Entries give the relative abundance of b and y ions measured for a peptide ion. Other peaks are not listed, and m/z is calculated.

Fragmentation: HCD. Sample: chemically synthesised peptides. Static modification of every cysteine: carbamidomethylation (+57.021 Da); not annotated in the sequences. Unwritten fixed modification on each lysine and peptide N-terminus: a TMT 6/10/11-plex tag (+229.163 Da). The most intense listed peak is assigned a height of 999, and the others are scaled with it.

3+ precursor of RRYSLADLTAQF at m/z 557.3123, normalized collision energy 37
166.086 180 y1
294.145 10 y2
488.798 40 b6++
546.312 999 b7++
602.854 190 b8++
653.377 240 b9++
688.896 200 b10++
752.925 80 b11++

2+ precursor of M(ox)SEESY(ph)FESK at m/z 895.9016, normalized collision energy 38
376.276 699 y1
377.206 260 b1
463.308 999 y2
464.238 60 b2
592.350 350 y3
722.323 60 b4
739.419 370 y4
809.355 40 b5
982.448 130 y5
1052.385 20 b6
1069.480 250 y6
1198.523 30 y7
1327.566 90 y8
1414.598 200 y9

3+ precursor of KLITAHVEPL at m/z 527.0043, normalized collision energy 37
132.102 80 y1
229.155 999 y2
294.218 10 b1++
350.760 30 b2++
407.302 70 b3++
457.826 230 b4++
493.344 869 b5++
561.874 579 b6++
587.428 20 b1
611.408 80 b7++
675.929 80 b8++
700.512 10 b2
813.596 10 b3
914.644 20 b4
985.681 80 b5

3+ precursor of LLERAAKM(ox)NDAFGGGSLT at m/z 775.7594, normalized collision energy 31
120.066 599 y1
233.150 799 y2
343.254 399 b1
371.245 200 b4++
585.381 200 b3
808.963 999 b10++
844.482 200 b11++
918.016 200 b12++
1003.548 399 b15++
1047.064 799 b16++

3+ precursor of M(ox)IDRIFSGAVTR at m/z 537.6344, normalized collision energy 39
175.119 999 y1
276.167 91 y2
375.235 76 y3
377.206 76 b1
381.212 76 b4++
446.272 76 y4
490.290 61 b2
503.294 469 y5
503.793 833 y9++
511.289 76 b6++
561.307 106 y10++
583.315 76 b8++
590.326 757 y6
605.317 121 b3
617.849 182 y11++
618.834 182 b9++
668.368 91 b10++
737.394 590 y7
850.478 272 y8

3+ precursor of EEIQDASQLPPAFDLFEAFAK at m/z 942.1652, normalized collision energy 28
376.276 190 y1
447.313 230 y2
488.255 40 b2
594.381 210 y3
601.339 90 b3
665.418 150 y4
729.398 70 b4
742.903 20 y11++
791.429 999 y12++
794.461 120 y5
844.425 90 b5
847.971 20 y13++
915.462 90 b6
941.529 140 y6
1002.494 40 b7
1054.613 50 y7
1130.553 140 b8
1169.640 70 y8
1243.637 310 b9
1316.709 30 y9
1484.799 50 y11
1581.851 160 y12